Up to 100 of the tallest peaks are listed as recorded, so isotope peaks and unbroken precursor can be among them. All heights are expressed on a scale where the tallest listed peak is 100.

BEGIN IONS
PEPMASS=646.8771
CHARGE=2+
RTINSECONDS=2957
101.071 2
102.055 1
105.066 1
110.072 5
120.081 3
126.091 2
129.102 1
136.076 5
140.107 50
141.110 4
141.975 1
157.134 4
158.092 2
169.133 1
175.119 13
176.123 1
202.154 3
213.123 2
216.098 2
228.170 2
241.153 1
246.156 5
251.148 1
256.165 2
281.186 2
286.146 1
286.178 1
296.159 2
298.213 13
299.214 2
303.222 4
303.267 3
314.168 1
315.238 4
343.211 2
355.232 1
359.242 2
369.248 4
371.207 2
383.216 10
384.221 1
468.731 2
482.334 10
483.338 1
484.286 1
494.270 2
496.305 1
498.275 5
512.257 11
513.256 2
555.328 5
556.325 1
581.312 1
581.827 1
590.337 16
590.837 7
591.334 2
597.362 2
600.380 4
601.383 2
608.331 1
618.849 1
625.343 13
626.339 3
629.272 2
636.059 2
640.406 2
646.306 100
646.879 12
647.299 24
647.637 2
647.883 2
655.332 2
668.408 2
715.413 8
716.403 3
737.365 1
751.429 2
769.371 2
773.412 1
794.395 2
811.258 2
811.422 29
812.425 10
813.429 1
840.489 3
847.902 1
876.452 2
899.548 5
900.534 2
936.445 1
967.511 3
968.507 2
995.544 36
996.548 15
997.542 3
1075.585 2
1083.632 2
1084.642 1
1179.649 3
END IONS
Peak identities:
175.12,y1 +R
246.16,y2 +A
383.22,y3 +H
512.26,y4 +E
625.34,y5 +L
811.42,y6 +W
995.54,y7 +K[Propionyl]
498.28,y7^2
590.34,y8^2 +K[Propionyl]
298.21,b2 +IK[Propionyl]
482.33,b3 +K[Propionyl]
668.41,b4 +W
158.09,y1-17
794.40,y6-17
581.83,y8-17^2
281.19,b2-17
646.88,p^2
343.21,int(K[Propionyl]W-28)
369.25,int(K[Propionyl]K[Propionyl])
371.21,int(K[Propionyl]W)
555.33,int(K[Propionyl]K[Propionyl]W)
102.06,E immonium
110.07,H immonium
176.12,y1 iso1
299.21,b2 iso1
384.22,y3 iso1
483.34,b3 iso1
513.26,y4 iso1
590.84,y8^2 iso1
591.33,y8^2 iso2
812.43,y6 iso1
813.43,y6 iso2
996.55,y7 iso1
Best match: IK[Propionyl]K[Propionyl]WLEHAR (90%)
Precursor mass error: -0.3 ppm | Matched intensity: 43% | Cleavages seen: 8 of 8 | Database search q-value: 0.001 | From protein: Delta-1-pyrroline-5-carboxylate dehydrogenase, mitochondrial (ALDH4A1, P30038) | Position in protein: 400-408 | Precursor neutral mass: 1291.740 Da | Order taken from the database: none

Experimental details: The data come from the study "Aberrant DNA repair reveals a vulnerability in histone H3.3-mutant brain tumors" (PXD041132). Material from Homo sapiens was analysed. Recorded for this sample: strain: U2OS; material: cells (histone gel bands from total extract). Proteolysis: trypsin. Spectra were recorded on Q Exactive HF using HCD fragmentation.